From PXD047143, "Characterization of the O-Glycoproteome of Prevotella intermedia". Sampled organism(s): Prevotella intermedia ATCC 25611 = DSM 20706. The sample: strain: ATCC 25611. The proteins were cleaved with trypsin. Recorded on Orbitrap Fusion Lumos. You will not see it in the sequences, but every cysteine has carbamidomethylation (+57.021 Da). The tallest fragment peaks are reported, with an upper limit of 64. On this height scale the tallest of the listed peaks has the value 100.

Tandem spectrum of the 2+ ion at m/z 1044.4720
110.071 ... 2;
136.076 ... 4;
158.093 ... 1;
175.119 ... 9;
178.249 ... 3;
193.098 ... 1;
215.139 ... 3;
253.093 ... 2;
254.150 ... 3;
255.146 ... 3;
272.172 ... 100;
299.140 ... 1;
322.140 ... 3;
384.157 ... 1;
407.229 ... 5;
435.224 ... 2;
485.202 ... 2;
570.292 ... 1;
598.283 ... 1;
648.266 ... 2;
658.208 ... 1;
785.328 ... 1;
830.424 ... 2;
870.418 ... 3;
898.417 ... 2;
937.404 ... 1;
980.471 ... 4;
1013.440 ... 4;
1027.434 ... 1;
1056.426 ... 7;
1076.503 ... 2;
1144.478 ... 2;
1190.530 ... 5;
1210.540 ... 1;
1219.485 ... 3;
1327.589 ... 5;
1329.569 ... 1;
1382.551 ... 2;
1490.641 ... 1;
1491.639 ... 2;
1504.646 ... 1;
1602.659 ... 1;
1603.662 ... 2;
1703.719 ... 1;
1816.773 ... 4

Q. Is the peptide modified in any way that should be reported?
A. No, nothing to report.

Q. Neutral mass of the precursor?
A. The expression (m/z − 1.00728) × 2 evaluates to 2086.929 Da.

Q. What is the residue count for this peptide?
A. 17 residues.

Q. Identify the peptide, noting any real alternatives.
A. ITGYYYHDMNCLAVDPR [99%]

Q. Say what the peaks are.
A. 175.119 -> y1, 272.172 -> y2, 830.424 -> y7, 1190.530 -> y10, 1327.589 -> y11, 1490.641 -> y12, 937.404 -> y15^2, 215.139 -> b2, 435.224 -> b4, 598.283 -> b5, 898.417 -> b7, 1013.440 -> b8, 1144.478 -> b9, 1602.659 -> b13, 1816.773 -> b15, 158.093 -> y1-NH3, 255.146 -> y2-NH3, 254.150 -> b3-H2O, 407.229 -> a4, 570.292 -> a5, 870.418 -> a7, 253.093 -> int(HD), 322.140 -> int(TGY), 384.157 -> int(GYY), 485.202 -> int(TGYY), 110.071 -> imm. H, 136.076 -> imm. Y, 1491.639 -> y12 13C, 1603.662 -> b13 13C

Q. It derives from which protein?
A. T9SS C-terminal target domain-containing protein (D2S45_05490, A0A424Z8C6), residues 281 to 297 (not unique: other genes encoding it, 10).

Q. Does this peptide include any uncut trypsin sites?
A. Zero missed sites.

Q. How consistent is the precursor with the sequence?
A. m/z calculated: 1044.4693. Resulting error: +2.6 ppm.